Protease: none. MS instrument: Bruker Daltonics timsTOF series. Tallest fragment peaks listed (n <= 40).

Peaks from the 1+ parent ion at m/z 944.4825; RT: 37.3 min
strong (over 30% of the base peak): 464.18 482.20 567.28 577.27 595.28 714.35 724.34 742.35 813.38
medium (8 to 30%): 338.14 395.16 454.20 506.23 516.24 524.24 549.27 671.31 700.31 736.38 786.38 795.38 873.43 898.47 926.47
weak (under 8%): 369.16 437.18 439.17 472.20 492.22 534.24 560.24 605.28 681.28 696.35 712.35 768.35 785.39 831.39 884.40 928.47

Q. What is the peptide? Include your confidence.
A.
* AHEGSIFAL: 99%

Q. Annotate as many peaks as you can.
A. y7 at 736.38; y8 at 873.43; b3 at 338.14; b4 at 395.16; b5 at 482.20; b6 at 595.28; b7 at 742.35; b8 at 813.38; b5-H2O at 464.18; b6-H2O at 577.27; b7-H2O at 724.34; b8-H2O at 795.38; a5 at 454.20; a6 at 567.28; a7 at 714.35; a8 at 785.39; parent-H2O at 926.47

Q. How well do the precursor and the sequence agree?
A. The theoretical m/z is 944.4836, which gives an error of -1.2 ppm.

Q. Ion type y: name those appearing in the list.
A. y7 and y8.